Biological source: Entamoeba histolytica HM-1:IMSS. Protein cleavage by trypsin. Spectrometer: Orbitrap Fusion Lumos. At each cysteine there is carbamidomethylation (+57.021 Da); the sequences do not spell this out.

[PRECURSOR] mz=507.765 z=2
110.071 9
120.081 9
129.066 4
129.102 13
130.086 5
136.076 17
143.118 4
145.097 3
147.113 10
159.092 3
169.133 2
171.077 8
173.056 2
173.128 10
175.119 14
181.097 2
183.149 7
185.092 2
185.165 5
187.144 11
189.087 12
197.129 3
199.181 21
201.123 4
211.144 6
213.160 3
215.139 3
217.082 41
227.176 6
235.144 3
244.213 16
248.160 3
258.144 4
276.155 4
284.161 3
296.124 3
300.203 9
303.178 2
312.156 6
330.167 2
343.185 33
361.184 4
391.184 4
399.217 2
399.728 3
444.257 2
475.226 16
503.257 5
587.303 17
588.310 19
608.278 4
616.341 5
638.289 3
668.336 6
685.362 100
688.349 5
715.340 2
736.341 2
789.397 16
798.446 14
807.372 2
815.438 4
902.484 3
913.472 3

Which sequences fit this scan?
TDLPLNGER
Certainty: 0.99

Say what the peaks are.
y6 685.362; b2 217.082; y6++ 343.185; y5 588.310; y4 475.226; y1 175.119; y7 798.446; a2 189.087; int. LP-CO 183.149; y6-NH3 668.336; b3-H2O 312.156; int. LP 211.144; y3 361.184; y7++ 399.728; y8 913.472; b3 330.167
Probably mixed in: LLTTPVDEK (2+, m/z 508.29): y1 147.113; b2 227.176; y2 276.155; y3 391.184; y5 587.303; y6 688.349; y7 789.397; y8 902.484